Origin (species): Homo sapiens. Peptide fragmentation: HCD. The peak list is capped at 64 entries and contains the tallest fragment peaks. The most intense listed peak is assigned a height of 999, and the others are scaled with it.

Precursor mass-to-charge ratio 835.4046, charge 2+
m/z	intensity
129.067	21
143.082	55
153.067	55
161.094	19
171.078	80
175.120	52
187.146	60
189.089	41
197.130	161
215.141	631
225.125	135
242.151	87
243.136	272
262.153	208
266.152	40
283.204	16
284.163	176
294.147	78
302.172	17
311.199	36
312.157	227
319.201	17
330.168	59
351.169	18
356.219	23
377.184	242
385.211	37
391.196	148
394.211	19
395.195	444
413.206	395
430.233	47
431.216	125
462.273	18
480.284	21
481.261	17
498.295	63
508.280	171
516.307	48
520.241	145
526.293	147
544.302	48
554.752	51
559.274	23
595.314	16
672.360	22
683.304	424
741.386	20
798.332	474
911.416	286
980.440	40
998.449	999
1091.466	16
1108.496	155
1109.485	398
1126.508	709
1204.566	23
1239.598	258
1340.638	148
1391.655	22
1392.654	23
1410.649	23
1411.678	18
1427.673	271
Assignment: EISTLQSLDYEESR
Assignment confidence: 0.99
Modifications: none
Chemical formula: C70H112N18O29
Calculated mass: 1668.7843 Da
Mass error: +6.2 ppm
Share of listed intensity explained: 79%
From protein: Protocadherin gamma-A5 (PCDHGA5, Q9Y5G8)
Taxon: Homo sapiens
Residues the ladder does not order: E1-I2
Peaks accounted for: 998.449 is y_8, 1126.508 is y_9, 215.141 is a_2, 798.332 is y_6, 683.304 is y_5, 1109.485 is y_9-NH3, 413.206 is b_4-H2O, 911.416 is y_7, 243.136 is b_2, 1427.673 is y_12, 1239.598 is y_10, 312.157 is b_3-H2O, 262.153 is y_2, 1108.496 is y_9-H2O, 1340.638 is y_11, 391.196 is y_3, 526.293 is b_5-H2O, 520.241 is y_4, 225.125 is b_2-H2O, 431.216 is b_4, 242.151 is int LQ, 171.078 is int ST-H2O, 330.168 is b_3, 175.120 is y_1, 554.752 is y_9-H2O 2+, 544.302 is b_5, 516.307 is a_5, 430.233 is int STLQ, 189.089 is int ST, 980.440 is y_8-H2O, 1410.649 is y_12-NH3, 672.360 is b_6, 741.386 is b_7-H2O, 161.094 is int ST-CO, 302.172 is a_3